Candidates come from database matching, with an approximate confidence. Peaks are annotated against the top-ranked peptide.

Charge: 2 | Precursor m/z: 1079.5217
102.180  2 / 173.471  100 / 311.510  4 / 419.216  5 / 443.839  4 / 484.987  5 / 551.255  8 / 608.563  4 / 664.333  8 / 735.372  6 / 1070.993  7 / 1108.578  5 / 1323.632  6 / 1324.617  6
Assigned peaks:
y12: 1324.617
b5: 551.255
b6: 664.333
b7: 735.372
precursor-NH3^2: 1070.993
Sequence: LGEHNIAVNEGSEQFIDSAK 0.60; else none of these 0.40
Measured neutral mass: 2157.029 Da

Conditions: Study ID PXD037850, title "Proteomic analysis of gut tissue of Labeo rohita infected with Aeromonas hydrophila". Taxonomy: Labeo rohita. Conditions of this sample: material: intestine tissue; treatment: vehicle (PBS injection); time: 48 hours post infection. Protease for the digest: trypsin. Instrument: Orbitrap Fusion, HCD.